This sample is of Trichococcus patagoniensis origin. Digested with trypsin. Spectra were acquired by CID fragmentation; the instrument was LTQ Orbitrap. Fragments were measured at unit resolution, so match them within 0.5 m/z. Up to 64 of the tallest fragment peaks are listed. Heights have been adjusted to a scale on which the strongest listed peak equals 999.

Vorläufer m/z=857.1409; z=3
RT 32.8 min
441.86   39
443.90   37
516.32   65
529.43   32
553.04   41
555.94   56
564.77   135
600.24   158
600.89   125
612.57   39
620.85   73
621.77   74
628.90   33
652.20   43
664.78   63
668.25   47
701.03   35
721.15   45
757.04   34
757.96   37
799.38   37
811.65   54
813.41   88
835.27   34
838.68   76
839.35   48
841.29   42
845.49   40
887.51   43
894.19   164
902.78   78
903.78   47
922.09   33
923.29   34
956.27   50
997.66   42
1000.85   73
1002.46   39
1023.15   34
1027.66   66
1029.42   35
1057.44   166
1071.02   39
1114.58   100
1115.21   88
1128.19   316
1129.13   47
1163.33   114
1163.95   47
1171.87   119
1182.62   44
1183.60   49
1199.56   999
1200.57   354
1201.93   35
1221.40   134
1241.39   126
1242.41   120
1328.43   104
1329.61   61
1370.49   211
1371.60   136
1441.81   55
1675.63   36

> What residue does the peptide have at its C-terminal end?
Lysine (K)

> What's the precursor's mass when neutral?
(m/z − 1.00728) × 3 = 2568.401 Da.

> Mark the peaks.
799.38: y_8
1199.56: y_12
600.24: y_12++
1328.43: y_13 +E
664.78: y_13++
721.15: y_14++ +L
1675.63: y_16 +YA
1114.58: y_21++
1171.87: y_22++ +N
1221.40: y_23++ +V
553.04: b_5
652.20: b_6 +V
894.19: b_8 +EI
1057.44: b_9 +Y
1128.19: b_10 +A
564.77: b_10++
1241.39: b_11 +L
1370.49: b_12 +E
1071.02: b_20++
1163.33: b_22++ +GK
1129.13: b_10 isotope
1200.57: y_12 isotope
1242.41: b_11 isotope
1329.61: y_13 isotope
1371.60: b_12 isotope

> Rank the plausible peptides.
KVNPNVEIYALEPTDSAVLSGKPK
How sure: near certain, 99%

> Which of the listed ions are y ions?
y8, y12, y13, y14, y16, y21, y22 and y23.